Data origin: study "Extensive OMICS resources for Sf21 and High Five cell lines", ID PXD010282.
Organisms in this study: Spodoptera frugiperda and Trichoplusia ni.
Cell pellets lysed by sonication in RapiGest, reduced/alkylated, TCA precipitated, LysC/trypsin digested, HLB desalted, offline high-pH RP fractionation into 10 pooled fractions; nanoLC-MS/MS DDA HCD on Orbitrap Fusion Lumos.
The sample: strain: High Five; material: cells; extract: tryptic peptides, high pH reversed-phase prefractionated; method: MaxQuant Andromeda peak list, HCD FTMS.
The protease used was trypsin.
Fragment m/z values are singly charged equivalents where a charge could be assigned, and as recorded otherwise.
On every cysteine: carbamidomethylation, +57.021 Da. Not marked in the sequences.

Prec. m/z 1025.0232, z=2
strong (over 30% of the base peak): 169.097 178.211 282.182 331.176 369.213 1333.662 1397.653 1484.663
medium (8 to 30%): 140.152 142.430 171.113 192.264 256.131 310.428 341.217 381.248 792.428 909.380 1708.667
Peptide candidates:
  VALPALSPTM[Oxidation]EM[Oxidation]GSIVSWK, toss-up, 55%
  something else, toss-up, 45%
Neutral mass: 2048.032 Da
Peak labels: 171.113 b2, 282.182 internal ALP, 369.213 internal PALS, 381.248 b4, 1397.653 y12, 1484.663 y13